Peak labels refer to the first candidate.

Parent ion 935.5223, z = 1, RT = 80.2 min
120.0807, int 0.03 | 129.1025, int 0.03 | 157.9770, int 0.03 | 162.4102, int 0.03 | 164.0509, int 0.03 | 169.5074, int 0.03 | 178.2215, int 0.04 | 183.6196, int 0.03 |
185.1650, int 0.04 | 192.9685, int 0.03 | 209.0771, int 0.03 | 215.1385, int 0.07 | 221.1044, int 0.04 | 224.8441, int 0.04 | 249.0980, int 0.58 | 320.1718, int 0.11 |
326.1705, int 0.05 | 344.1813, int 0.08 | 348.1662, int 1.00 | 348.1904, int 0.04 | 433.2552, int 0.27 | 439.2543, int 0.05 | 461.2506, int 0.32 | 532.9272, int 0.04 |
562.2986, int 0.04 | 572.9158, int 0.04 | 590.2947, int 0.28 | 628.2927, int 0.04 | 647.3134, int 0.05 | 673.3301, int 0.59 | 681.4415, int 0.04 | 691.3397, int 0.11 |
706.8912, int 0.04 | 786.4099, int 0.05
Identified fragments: 249.10 is b2, 348.17 is b3, 461.25 is b4, 590.29 is b5, 691.34 is b6, 673.33 is b6-H2O, 786.41 is b7-H2O, 221.10 is a2, 320.17 is a3, 433.26 is a4, 562.30 is a5, 215.14 is int. TL, 326.17 is int. IET-H2O, 344.18 is int. IET
Candidates, best first:
* (-17.03)-QHVIETLI (prob. 99%)
Calculated monoisotopic mass: 934.5124 Da; Error: +2.8 ppm; Explained intensity: 83%; Cleavages seen: 5 of 7; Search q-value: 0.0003; Taxon: Homo sapiens

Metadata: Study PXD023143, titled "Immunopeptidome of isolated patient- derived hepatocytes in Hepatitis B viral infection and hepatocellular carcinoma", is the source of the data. Source organism: Homo sapiens. The sample: extract: HLA-I bound peptides (immunoprecipitation). Prep note: protease digestion skipped. Acquisition details: instrument Orbitrap Fusion Lumos, fragmentation HCD.